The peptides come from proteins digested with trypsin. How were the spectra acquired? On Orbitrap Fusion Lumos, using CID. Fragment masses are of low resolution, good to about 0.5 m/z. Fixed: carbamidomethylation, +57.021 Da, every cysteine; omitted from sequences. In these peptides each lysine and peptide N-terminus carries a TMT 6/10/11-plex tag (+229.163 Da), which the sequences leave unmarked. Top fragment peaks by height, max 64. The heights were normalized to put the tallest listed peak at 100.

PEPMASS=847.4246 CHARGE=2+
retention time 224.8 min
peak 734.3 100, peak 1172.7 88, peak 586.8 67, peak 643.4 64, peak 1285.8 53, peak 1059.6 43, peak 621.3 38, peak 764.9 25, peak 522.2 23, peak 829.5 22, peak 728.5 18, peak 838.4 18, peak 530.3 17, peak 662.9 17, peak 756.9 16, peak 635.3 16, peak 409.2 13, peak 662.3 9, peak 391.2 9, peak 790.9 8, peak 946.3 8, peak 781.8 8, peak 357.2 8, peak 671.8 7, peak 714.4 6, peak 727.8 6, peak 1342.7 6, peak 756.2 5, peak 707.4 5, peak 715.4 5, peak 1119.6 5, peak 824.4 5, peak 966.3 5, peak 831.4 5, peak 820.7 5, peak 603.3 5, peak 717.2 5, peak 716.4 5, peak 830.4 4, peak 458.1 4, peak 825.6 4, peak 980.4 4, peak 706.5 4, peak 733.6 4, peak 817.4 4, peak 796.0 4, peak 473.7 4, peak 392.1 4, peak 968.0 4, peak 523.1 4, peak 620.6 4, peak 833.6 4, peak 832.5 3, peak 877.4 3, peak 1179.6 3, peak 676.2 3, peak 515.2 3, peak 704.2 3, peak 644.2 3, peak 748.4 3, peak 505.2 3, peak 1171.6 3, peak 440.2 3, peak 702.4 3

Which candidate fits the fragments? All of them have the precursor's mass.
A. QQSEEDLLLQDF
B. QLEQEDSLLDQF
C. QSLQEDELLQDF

It's A: QQSEEDLLLQDF.

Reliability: secure, 99%
Peak identities: 391.2 (y3-H2O), 409.2 (y3), 505.2 (y4-NH3), 522.2 (y4), 523.1 (y4+i), 635.3 (y5), 702.4 (b4), 748.4 (y6), 831.4 (b5), 832.5 (b5+i), 838.4 (parent-H2O²⁺), 1059.6 (b7), 1172.7 (b8), 1285.8 (b9)